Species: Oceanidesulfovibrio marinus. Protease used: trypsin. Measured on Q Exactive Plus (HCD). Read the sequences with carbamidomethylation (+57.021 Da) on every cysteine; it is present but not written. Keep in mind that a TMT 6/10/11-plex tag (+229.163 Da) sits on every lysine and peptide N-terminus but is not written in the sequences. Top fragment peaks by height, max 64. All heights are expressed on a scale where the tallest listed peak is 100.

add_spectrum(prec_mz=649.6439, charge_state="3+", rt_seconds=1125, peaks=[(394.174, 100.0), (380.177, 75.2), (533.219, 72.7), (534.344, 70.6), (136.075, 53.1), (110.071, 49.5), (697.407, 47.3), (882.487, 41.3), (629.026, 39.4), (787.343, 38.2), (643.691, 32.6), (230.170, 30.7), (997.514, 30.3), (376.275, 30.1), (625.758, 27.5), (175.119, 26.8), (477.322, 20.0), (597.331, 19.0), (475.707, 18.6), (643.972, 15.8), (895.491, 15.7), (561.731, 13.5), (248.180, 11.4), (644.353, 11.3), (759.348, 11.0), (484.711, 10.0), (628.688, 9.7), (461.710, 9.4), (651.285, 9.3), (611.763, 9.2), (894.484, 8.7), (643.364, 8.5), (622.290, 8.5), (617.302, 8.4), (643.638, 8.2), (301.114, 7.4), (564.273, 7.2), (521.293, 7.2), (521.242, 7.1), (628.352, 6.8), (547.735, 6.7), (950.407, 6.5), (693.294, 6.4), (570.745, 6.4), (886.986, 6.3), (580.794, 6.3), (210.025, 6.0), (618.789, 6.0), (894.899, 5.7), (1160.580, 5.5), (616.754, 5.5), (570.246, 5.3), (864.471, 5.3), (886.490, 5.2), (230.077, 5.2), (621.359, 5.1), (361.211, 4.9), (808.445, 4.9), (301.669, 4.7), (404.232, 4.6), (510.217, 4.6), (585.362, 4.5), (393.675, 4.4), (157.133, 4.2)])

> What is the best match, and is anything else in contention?
MCEHYN(deam)GQYGTK
Probability correct: 0.99

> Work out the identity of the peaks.
m/z 110.071: imm(H)
m/z 136.075: imm(Y)
m/z 230.170: whole tag
m/z 301.114: int N(deam)GQ
m/z 361.211: b_1+
m/z 376.275: y_1+
m/z 394.174: b_4++
m/z 404.232: y_5-H2O++
m/z 475.707: b_5++
m/z 477.322: y_2+
m/z 521.242: b_2+
m/z 533.219: b_6++
m/z 534.344: y_3+
m/z 561.731: b_7++
m/z 580.794: y_8++
m/z 616.754: b_8-H2O++
m/z 622.290: a_3+
m/z 625.758: b_8++
m/z 643.638: precursor-H2O+++
m/z 643.972: precursor-NH3+++
m/z 697.407: y_4+
m/z 759.348: a_4+
m/z 787.343: b_4+
m/z 808.445: y_5-NH3+
m/z 864.471: y_6-H2O+
m/z 882.487: y_6+
m/z 950.407: b_5+
m/z 997.514: y_7+
m/z 1160.580: y_8+

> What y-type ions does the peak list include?
y1, y2, y3, y4, y6, y7 and y8.

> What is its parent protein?
GDP-L-fucose synthase (fcl, A0ABX6NF16), residues 147 to 158.

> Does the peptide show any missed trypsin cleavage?
None present.